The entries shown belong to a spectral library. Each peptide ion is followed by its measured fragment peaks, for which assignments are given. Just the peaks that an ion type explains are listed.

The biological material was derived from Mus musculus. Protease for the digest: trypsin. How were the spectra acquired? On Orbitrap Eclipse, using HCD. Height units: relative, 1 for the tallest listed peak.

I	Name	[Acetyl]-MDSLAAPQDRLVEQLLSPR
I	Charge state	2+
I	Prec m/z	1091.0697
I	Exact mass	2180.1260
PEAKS
146.063 : 0.202 (a1+)
174.058 : 0.402 (b1+)
175.119 : 0.346 (y1+)
201.123 : 0.156 (int SL)
226.118 : 0.157 (int PQ)
255.145 : 0.598 (y2-NH3+)
272.171 : 0.372 (y2+)
289.085 : 0.690 (b2+)
342.177 : 0.191 (y3-NH3+)
348.122 : 0.332 (a3+)
358.106 : 1.000 (b3-H2O+)
359.204 : 0.165 (y3+)
376.117 : 0.902 (b3+)
471.190 : 0.764 (b4-H2O+)
489.201 : 0.453 (b4+)
560.237 : 0.237 (b5+)
605.866 : 0.337 (y10++)
606.368 : 0.502 (y10++ 13C)
713.430 : 0.286 (y6+)
941.539 : 0.158 (y8+)
1054.624 : 0.180 (y9+)
1533.834 : 0.177 (y13-NH3+)
Estimated probability: 99%

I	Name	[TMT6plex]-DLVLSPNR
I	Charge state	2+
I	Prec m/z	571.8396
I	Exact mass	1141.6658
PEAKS
158.092 : 0.125 (y1-NH3+)
175.119 : 0.477 (y1+)
212.103 : 0.200 (int PN)
213.160 : 0.080 (int LV)
230.170 : 0.609 (intact tag)
272.135 : 0.187 (y2-NH3+)
345.197 : 0.748 (b1+)
369.188 : 0.506 (y3-NH3+)
386.215 : 0.179 (y3+)
430.286 : 0.267 (a2+)
456.220 : 0.176 (y4-NH3+)
458.281 : 0.752 (b2+)
473.247 : 0.135 (y4+)
529.354 : 0.210 (a3+)
557.349 : 1.000 (b3+)
586.330 : 0.187 (y5+)
642.439 : 0.068 (a4+)
670.433 : 0.535 (b4+)
685.399 : 0.174 (y6+)
729.470 : 0.084 (a5+)
739.455 : 0.190 (b5-H2O+)
757.465 : 0.367 (b5+)
798.482 : 0.631 (y7+)
Estimated probability: 99%

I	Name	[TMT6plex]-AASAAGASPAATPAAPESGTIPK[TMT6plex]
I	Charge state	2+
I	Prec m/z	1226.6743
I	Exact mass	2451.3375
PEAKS
141.102 : 0.089 (int PA-CO)
169.097 : 0.172 (int PA)
199.108 : 0.101 (int TP)
227.102 : 0.135 (int PE)
230.170 : 0.679 (intact tag)
240.134 : 0.167 (int PAA)
256.129 : 0.059 (int ASP)
270.145 : 0.042 (int ATP)
273.212 : 0.145 (a1+)
301.207 : 0.271 (b1+)
314.134 : 0.072 (int PES)
341.182 : 0.091 (int PAAT)
344.249 : 0.102 (a2+)
372.244 : 0.251 (b2+)
376.275 : 0.206 (y1+)
431.281 : 0.095 (a3+)
441.265 : 0.046 (b3-H2O+)
459.276 : 0.371 (b3+)
473.328 : 1.000 (y2+)
502.318 : 0.146 (a4+)
512.302 : 0.055 (b4-H2O+)
530.313 : 0.361 (b4+)
573.355 : 0.073 (a5+)
586.412 : 0.045 (y3+)
601.350 : 0.300 (b5+)
658.371 : 0.439 (b6+)
701.413 : 0.126 (a7+)
729.408 : 0.355 (b7+)
788.445 : 0.080 (a8+)
798.429 : 0.096 (b8-H2O+)
816.440 : 0.345 (b8+)
984.529 : 0.094 (b10+)
1055.567 : 0.056 (b11+)
1057.606 : 0.041 (y8+)
1156.613 : 0.037 (b12+)
Estimated probability: 99%

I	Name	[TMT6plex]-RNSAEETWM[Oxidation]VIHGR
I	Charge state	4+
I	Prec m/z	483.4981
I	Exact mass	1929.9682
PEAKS
110.071 : 0.578 (Imm-H)
158.092 : 0.097 (y1-NH3+)
159.092 : 1.000 (Imm-W)
175.119 : 0.420 (y1+)
185.103 : 0.153 (y3++)
195.087 : 0.144 (int HG)
230.170 : 0.579 (intact tag)
232.140 : 0.273 (y2+)
251.150 : 0.128 (int IH)
352.172 : 0.202 (y3-NH3+)
369.199 : 0.586 (y3+)
394.216 : 0.289 (b5++)
458.737 : 0.499 (b6++)
500.256 : 0.240 (b7-H2O++)
509.261 : 0.425 (b7++)
570.319 : 0.090 (b3-NH3+)
581.351 : 0.285 (y5+)
602.301 : 0.163 (b8++)
664.388 : 0.158 (y6-CH4SO+)
770.398 : 0.093 (b5-NH3+)
787.424 : 0.087 (b5+)
916.466 : 0.131 (b6+)
999.503 : 0.099 (b7-H2O+)
1017.513 : 0.157 (b7+)
Estimated probability: 99%

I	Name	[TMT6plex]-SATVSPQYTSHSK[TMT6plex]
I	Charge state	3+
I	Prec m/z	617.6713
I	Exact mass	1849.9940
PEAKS
110.071 : 0.057 (Imm-H)
136.076 : 0.054 (Imm-Y)
230.170 : 1.000 (intact tag)
289.207 : 0.150 (a1+)
317.202 : 0.401 (b1+)
376.276 : 0.297 (y1+)
463.308 : 0.132 (y2+)
489.287 : 0.138 (b3+)
588.356 : 0.103 (b4+)
675.388 : 0.134 (b5+)
Estimated probability: 99%

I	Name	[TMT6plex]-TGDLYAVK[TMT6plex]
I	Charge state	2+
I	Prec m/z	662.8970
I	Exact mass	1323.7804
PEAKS
136.076 : 0.073 (Imm-Y)
230.170 : 1.000 (intact tag)
303.223 : 0.101 (a1+)
331.218 : 0.137 (b1+)
376.276 : 0.521 (y1+)
475.344 : 0.199 (y2+)
503.266 : 0.705 (b3+)
546.381 : 0.181 (y3+)
588.356 : 0.049 (a4+)
616.350 : 0.242 (b4+)
709.444 : 0.118 (y4+)
751.419 : 0.124 (a5+)
779.413 : 0.312 (b5+)
822.455 : 0.063 (a6+)
822.528 : 0.137 (y5+)
850.450 : 0.271 (b6+)
949.518 : 0.110 (b7+)
994.576 : 0.063 (y7+)
Estimated probability: 99%